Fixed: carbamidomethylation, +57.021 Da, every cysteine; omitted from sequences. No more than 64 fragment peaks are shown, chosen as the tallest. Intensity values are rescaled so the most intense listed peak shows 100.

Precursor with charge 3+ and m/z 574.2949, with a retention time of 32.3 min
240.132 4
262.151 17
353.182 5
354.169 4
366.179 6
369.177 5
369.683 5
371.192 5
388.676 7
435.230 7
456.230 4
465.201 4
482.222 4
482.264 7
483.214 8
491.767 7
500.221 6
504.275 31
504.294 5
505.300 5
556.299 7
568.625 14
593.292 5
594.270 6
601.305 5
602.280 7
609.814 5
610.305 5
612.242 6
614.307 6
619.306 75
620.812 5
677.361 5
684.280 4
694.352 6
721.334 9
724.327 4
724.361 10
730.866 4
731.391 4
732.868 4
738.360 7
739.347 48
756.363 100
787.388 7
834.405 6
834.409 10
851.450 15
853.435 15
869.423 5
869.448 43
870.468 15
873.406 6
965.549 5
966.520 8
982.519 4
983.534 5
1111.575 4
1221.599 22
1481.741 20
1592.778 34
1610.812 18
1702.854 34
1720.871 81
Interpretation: KQE[-18.0106]LEEILHDLESR (weak); alternatively KQELE[-18.0106]EILHDLESR (weak)
Taxon: Mus musculus
Neutral mass: 1719.863 Da
Peak identities under the best match:
| m/z | ion |
|---|---|
| 240.132 | b2-NH3 |
| 262.151 | y2 |
| 353.182 | internal QE[-18.0106]L |
| 354.169 | internal E[-18.0106]LE |
| 366.179 | internal LHD |
| 369.683 | y6-H2O^2 |
| 435.230 | y7^2 |
| 482.222 | internal QE[-18.0106]LE |
| 491.767 | y8^2 |
| 504.275 | y4 |
| 556.299 | y9^2 |
| 568.625 | precursor-NH3^3 |
| 593.292 | b5-NH3 |
| 601.305 | y5-H2O |
| 602.280 | y5-NH3 |
| 619.306 | y5 |
| 620.812 | y10^2 |
| 677.361 | y11^2 |
| 724.361 | y12-NH3^2 |
| 732.868 | y12^2 |
| 738.360 | y6-H2O |
| 739.347 | b6 |
| 756.363 | y6 |
| 851.450 | y7-H2O |
| 869.448 | y7 |
| 965.549 | b8 |
| 982.519 | y8 |
| 1111.575 | y9 |
| 1592.778 | y13 |

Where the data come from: The origin of the sample is Mus musculus. The sample: material: bone marrow myeloma cells; treatment: immunoprecipitation with anti-YBX1 antibody; extract: YBX1 immunoprecipitate, in-gel trypsin digest. For digestion, trypsin was used. Mass spectrometer: Q Exactive HF. Fragmentation method: CID.